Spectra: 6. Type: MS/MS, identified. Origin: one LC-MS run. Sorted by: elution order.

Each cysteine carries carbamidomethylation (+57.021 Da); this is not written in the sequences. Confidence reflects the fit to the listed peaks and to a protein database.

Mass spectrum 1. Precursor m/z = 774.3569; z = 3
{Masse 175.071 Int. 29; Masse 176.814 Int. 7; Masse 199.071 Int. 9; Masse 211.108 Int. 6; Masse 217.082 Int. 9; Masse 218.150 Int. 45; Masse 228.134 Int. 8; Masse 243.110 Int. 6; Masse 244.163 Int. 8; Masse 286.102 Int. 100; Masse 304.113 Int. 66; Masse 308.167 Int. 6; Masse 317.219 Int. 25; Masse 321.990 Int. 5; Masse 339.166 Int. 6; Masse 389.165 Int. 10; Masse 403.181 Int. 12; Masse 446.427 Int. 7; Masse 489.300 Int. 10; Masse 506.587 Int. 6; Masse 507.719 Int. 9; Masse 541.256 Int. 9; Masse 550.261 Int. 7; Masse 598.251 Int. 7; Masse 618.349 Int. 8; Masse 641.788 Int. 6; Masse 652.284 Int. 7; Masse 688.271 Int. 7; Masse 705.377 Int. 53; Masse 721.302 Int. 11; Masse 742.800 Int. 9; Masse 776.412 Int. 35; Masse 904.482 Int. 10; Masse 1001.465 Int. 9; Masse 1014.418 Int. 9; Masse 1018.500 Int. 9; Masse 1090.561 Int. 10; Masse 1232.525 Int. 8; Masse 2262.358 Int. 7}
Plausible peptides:
* SSEVQFGHAGACANQASETAVAK picked at isotope +1 - fairly confident
Chemical formula: C95H150N30O36S; Share of listed intensity explained: 71%; Order taken from the database: Q5-N14, T19-A20, A22-K23
Fragment matches:
* 218.15 = y2
* 317.22 = y3
* 489.30 = y5
* 618.35 = y6
* 705.38 = y7
* 776.41 = y8
* 904.48 = y9
* 175.07 = b2
* 304.11 = b3
* 403.18 = b4
* 286.10 = b3-H2O
* 199.07 = internal SE-H2O
* 217.08 = internal SE
* 228.13 = internal VQ
* 243.11 = internal NQ
* 389.17 = internal ASET

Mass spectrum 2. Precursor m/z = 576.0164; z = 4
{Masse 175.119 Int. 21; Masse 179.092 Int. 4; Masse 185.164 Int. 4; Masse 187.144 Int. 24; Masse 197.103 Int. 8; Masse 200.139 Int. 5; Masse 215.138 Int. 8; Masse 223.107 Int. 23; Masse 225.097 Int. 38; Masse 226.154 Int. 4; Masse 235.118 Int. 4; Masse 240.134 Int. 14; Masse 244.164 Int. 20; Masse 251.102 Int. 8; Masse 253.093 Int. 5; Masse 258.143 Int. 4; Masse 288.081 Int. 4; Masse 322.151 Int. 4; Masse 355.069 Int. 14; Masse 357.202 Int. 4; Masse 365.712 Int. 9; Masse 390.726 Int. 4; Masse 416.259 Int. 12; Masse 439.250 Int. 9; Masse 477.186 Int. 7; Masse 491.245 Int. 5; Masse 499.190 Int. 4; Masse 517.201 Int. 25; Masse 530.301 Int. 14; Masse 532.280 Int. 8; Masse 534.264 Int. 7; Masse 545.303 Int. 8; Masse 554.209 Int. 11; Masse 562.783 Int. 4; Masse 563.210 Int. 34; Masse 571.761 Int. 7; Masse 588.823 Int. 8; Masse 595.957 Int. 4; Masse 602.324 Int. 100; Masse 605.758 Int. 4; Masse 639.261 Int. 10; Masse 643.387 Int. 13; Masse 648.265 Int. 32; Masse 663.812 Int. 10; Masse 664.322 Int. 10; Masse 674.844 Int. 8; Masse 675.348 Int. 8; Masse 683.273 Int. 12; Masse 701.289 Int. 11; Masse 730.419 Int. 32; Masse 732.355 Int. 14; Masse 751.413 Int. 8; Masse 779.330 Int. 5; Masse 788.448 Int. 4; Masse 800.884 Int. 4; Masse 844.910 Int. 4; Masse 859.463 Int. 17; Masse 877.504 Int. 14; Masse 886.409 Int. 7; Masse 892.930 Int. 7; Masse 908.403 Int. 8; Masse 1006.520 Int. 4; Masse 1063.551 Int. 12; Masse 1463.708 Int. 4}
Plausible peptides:
* HSYEPSHDGDLGFEKGEQLR - confident
Chemical formula: C99H145N29O35; Share of listed intensity explained: 72%; Order taken from the database: H1-S2, Y3-E4, P5-S6, G9-D10, Q18-L19
Fragment matches:
* 175.12 = y1
* 416.26 = y3
* 545.30 = y4
* 602.32 = y5
* 730.42 = y6
* 365.71 = y6^2+
* 859.46 = y7
* 1006.52 = y8
* 1063.55 = y9
* 532.28 = y9^2+
* 588.82 = y10^2+
* 674.84 = y12^2+
* 1463.71 = y13
* 732.36 = y13^2+
* 800.88 = y14^2+
* 534.26 = y14^3+
* 892.93 = y16^2+
* 225.10 = b2
* 517.20 = b4
* 701.29 = b6
* 477.19 = b8^2+
* 563.21 = b10^2+
* 648.27 = b12^2+
* 357.20 = y6-NH3^2+
* 499.19 = b4-H2O
* 683.27 = b6-H2O
* 554.21 = b10-H2O^2+
* 639.26 = b12-H2O^2+
* 197.10 = a2
* 571.76 = precursor-NH3^4+
* 223.11 = internal SY-CO
* 240.13 = internal EK-H2O
* 251.10 = internal SY
* 253.09 = internal HD
* 258.14 = internal EK
* 288.08 = internal DGD
* 322.15 = internal PSH
* 675.35 = y12^2+ iso1

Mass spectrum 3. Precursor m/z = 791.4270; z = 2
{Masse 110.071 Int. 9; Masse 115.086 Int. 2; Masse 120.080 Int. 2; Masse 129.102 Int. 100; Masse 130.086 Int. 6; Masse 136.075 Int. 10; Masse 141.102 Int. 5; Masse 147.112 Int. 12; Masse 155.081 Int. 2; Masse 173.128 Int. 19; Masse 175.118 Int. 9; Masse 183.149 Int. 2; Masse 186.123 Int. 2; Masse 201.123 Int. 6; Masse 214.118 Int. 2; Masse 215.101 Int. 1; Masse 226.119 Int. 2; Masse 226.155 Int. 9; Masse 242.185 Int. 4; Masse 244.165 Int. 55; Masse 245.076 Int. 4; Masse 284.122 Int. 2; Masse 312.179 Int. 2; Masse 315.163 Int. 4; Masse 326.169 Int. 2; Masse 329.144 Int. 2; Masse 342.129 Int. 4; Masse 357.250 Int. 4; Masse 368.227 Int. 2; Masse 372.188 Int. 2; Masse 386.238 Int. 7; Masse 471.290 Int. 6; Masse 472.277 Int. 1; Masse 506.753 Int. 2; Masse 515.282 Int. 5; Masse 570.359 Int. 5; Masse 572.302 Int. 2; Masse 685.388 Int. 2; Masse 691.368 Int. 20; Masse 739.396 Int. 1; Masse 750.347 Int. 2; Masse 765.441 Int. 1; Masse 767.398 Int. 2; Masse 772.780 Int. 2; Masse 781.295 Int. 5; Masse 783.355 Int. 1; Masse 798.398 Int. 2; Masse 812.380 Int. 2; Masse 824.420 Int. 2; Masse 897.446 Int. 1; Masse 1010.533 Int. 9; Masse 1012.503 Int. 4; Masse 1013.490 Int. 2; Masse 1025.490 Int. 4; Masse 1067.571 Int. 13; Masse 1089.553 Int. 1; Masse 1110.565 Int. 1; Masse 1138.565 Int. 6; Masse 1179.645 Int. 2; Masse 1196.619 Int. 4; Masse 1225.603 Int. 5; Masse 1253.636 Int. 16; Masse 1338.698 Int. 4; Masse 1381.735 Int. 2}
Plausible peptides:
* SLKGEGPEVDVNLPK - confident
Chemical formula: C69H116N18O24; Share of listed intensity explained: 78%; Order taken from the database: S1-L2, P7-E8
Fragment matches:
* 147.11 = y1
* 244.17 = y2
* 357.25 = y3
* 471.29 = y4
* 570.36 = y5
* 685.39 = y6
* 1067.57 = y10
* 1196.62 = y11
* 1253.64 = y12
* 1381.74 = y13
* 691.37 = y13^2+
* 201.12 = b2
* 386.24 = b4
* 515.28 = b5
* 572.30 = b6
* 798.40 = b8
* 1012.50 = b10
* 506.75 = b10^2+
* 1225.60 = b12
* 1338.70 = b13
* 129.10 = y1-H2O
* 130.09 = y1-NH3
* 226.16 = y2-H2O
* 739.40 = y14-NH3^2+
* 368.23 = b4-H2O
* 173.13 = a2
* 155.08 = internal GP
* 186.12 = internal KG
* 214.12 = internal VN
* 215.10 = internal VD
* 242.19 = internal LK
* 284.12 = internal EGP
* 315.16 = internal KGE
* 326.17 = internal PEV
* 329.14 = internal DVN
* 372.19 = internal KGEG

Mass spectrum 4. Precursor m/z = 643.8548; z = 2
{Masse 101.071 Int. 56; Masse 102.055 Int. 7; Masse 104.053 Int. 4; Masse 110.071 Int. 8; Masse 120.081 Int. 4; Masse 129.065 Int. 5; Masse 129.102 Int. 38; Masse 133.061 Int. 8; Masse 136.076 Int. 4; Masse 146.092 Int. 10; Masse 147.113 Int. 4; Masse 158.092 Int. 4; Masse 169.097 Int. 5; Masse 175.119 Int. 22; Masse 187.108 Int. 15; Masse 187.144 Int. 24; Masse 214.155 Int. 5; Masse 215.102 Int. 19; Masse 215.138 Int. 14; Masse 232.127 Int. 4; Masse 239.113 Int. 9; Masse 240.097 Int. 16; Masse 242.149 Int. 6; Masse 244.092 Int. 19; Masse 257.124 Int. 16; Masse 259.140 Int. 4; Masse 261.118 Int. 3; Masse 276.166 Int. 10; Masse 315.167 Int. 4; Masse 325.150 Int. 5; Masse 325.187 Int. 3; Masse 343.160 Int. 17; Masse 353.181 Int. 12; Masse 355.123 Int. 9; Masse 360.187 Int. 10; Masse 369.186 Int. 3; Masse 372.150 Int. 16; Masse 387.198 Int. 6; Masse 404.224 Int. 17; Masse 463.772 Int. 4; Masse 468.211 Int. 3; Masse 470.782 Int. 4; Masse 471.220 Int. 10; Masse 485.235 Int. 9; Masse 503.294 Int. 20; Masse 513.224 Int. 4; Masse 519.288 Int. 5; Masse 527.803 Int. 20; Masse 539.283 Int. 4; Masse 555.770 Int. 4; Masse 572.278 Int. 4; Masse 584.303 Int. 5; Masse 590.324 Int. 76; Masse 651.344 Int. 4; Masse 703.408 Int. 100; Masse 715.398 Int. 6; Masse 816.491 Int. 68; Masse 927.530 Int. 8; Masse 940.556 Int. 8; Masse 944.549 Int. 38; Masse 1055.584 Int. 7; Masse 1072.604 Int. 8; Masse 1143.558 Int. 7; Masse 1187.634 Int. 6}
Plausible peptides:
* VDQQLLSVQTR - confident
Chemical formula: C54H95N17O19; Share of listed intensity explained: 71%; Order taken from the database: none
Fragment matches:
* 175.12 = y1
* 276.17 = y2
* 404.22 = y3
* 503.29 = y4
* 590.32 = y5
* 703.41 = y6
* 816.49 = y7
* 944.55 = y8
* 1072.60 = y9
* 1187.63 = y10
* 215.10 = b2
* 343.16 = b3
* 471.22 = b4
* 584.30 = b5
* 158.09 = y1-NH3
* 259.14 = y2-NH3
* 387.20 = y3-NH3
* 927.53 = y8-NH3
* 463.77 = y8-H2O^2+
* 1055.58 = y9-NH3
* 527.80 = y9-H2O^2+
* 325.15 = b3-H2O
* 187.11 = a2
* 315.17 = a3
* 214.16 = internal QL-CO
* 242.15 = internal QL
* 244.09 = internal DQ
* 257.12 = internal QQ
* 372.15 = internal DQQ
* 485.24 = internal DQQL
* 101.07 = imm Q

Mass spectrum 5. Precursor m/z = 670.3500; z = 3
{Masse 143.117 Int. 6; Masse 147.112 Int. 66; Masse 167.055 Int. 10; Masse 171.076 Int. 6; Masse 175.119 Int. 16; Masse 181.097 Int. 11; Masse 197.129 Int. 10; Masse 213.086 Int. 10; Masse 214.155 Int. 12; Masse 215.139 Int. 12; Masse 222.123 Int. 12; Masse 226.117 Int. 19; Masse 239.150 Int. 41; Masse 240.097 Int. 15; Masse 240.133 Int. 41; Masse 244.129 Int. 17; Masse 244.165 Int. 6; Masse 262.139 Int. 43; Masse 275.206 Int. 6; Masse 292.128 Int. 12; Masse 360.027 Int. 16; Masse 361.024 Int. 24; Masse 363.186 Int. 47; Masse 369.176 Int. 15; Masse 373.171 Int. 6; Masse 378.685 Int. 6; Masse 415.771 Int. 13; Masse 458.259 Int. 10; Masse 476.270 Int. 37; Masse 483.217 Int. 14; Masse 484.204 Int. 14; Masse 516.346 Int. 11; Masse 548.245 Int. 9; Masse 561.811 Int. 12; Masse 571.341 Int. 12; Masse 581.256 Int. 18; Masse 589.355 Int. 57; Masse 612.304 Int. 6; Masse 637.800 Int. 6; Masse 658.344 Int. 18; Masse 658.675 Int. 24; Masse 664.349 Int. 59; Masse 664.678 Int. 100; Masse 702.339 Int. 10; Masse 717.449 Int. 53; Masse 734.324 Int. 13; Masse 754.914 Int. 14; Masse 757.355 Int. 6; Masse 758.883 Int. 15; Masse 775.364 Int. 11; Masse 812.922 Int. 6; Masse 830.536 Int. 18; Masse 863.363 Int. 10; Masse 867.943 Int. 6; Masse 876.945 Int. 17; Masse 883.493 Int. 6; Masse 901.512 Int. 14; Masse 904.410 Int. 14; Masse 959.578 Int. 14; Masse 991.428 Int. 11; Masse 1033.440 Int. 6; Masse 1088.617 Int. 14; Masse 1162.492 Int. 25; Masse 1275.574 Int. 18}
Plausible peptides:
* QKEDKYEEEIKILTDK - confident
Chemical formula: C88H145N21O32; Share of listed intensity explained: 73%; Order taken from the database: Q1-K2, E3-D4, K5-E7
Fragment matches:
* 147.11 = y1
* 262.14 = y2
* 363.19 = y3
* 476.27 = y4
* 589.36 = y5
* 717.45 = y6
* 830.54 = y7
* 415.77 = y7^2+
* 959.58 = y8
* 1088.62 = y9
* 754.91 = y12^2+
* 876.95 = y14^2+
* 244.13 = y2-H2O
* 458.26 = y4-H2O
* 571.34 = y5-H2O
* 867.94 = y14-H2O^2+
* 239.15 = b2-H2O
* 240.13 = b2-NH3
* 369.18 = b3-NH3
* 483.22 = b4-H2O
* 484.20 = b4-NH3
* 612.30 = b5-NH3
* 775.36 = b6-NH3
* 904.41 = b7-NH3
* 1033.44 = b8-NH3
* 1162.49 = b9-NH3
* 581.26 = b9-H2O^2+
* 1275.57 = b10-NH3
* 637.80 = b10-H2O^2+
* 702.34 = b11-NH3^2+
* 758.88 = b12-NH3^2+
* 664.35 = precursor-H2O^3+
* 664.68 = precursor-NH3^3+
* 197.13 = internal LT-H2O
* 215.14 = internal LT
* 373.17 = internal KED

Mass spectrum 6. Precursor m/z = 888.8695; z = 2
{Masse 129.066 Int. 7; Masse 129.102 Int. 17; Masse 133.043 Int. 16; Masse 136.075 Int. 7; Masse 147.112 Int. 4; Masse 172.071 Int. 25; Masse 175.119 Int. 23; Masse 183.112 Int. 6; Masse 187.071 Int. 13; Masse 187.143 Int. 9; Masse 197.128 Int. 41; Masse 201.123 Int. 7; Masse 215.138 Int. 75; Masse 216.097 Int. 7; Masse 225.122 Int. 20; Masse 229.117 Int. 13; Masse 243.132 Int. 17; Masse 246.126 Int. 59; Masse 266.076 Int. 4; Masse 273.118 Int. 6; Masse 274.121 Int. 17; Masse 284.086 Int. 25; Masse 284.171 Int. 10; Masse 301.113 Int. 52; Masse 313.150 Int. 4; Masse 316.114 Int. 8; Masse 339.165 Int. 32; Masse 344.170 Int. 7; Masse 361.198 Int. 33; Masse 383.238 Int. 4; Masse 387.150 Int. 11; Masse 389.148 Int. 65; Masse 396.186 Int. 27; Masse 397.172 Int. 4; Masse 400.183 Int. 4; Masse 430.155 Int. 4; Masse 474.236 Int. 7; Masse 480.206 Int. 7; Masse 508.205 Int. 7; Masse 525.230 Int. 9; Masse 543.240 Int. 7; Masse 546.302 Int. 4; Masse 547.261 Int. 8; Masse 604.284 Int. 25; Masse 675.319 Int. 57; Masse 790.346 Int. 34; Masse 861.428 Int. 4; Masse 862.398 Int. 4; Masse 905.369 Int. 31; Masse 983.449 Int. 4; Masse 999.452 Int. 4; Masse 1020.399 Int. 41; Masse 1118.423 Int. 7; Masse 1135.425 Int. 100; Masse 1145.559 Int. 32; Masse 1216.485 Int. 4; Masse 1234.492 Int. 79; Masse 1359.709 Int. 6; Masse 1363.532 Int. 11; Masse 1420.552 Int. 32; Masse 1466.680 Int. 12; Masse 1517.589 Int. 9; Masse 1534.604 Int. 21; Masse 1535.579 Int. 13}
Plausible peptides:
* EINGEVDDDDAGGEWR - confident
Chemical formula: C72H105N21O32; Share of listed intensity explained: 65%; Order taken from the database: E1-I2, G13-E14
Fragment matches:
* 175.12 = y1
* 361.20 = y2
* 547.26 = y4
* 604.28 = y5
* 675.32 = y6
* 790.35 = y7
* 905.37 = y8
* 1020.40 = y9
* 1135.43 = y10
* 1234.49 = y11
* 1363.53 = y12
* 1420.55 = y13
* 1534.60 = y14
* 243.13 = b2
* 543.24 = b5
* 344.17 = y2-NH3
* 1216.49 = y11-H2O
* 225.12 = b2-H2O
* 339.17 = b3-H2O
* 396.19 = b4-H2O
* 397.17 = b4-NH3
* 525.23 = b5-H2O
* 215.14 = a2
* 129.07 = internal AG
* 172.07 = internal NG
* 187.07 = internal GE
* 201.12 = internal EV-CO
* 229.12 = internal EV
* 301.11 = internal NGE
* 400.18 = internal NGEV

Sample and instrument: The sample under study is from Homo sapiens. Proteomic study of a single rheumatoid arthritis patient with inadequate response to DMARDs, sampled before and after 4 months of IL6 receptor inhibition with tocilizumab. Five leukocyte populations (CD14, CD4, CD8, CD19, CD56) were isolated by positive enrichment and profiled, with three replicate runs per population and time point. Sample conditions: clinical group: rheumatoid arthritis; material: CD4+ T cells; treatment: tocilizumab; time: 4 months; method: LC-MS/MS Q Exactive. The method of fragmentation was HCD.